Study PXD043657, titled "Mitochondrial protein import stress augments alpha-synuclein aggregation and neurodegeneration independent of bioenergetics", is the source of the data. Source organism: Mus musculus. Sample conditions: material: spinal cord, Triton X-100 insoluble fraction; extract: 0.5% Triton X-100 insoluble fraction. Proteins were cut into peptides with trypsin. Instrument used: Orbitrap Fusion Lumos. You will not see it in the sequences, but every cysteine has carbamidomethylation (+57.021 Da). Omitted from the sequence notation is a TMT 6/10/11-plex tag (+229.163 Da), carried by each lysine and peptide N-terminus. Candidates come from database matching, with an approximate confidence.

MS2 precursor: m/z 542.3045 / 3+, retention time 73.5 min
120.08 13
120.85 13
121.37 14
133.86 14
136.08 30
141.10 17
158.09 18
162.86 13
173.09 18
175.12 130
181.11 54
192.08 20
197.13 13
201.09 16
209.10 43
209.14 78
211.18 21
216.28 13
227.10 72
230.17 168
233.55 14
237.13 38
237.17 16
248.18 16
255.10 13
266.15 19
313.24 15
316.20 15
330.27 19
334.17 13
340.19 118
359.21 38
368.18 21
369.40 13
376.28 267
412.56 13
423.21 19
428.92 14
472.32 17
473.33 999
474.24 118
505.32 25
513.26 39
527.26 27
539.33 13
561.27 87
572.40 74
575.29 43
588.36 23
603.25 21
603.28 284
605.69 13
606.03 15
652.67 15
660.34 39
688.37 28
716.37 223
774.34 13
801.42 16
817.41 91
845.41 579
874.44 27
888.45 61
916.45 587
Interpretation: EDEIEAHVPK - high
Mods: only the fixed ones | Chemical formula: C66[13C]8H119N15[15N]2O23 | Calculated monoisotopic mass: 1623.8874 Da | Mass error: +2.6 ppm | Backbone bonds with an ion: 9 of 9 | Source protein: Protein ELYS (Ahctf1, Q8CJF7) | Position in protein: 1489-1498 | Taxon: Mus musculus | Observed mass: 1623.892 Da | Order not fixed by the main ion series: none
Interpreted peaks:
- 173.09: int. EA-CO
- 181.11: int. AH-CO
- 197.13: int. VP
- 201.09: int. EA
- 209.10: int. AH
- 209.14: int. HV-CO
- 230.17: intact tag
- 237.13: int. HV
- 237.17: y2²⁺
- 359.21: b1
- 376.28: y1
- 473.33: y2
- 474.24: b2
- 527.26: b7²⁺
- 572.40: y3
- 575.29: a3
- 603.28: b3
- 688.37: a4
- 716.37: b4
- 817.41: a5
- 845.41: b5
- 888.45: a6
- 916.45: b6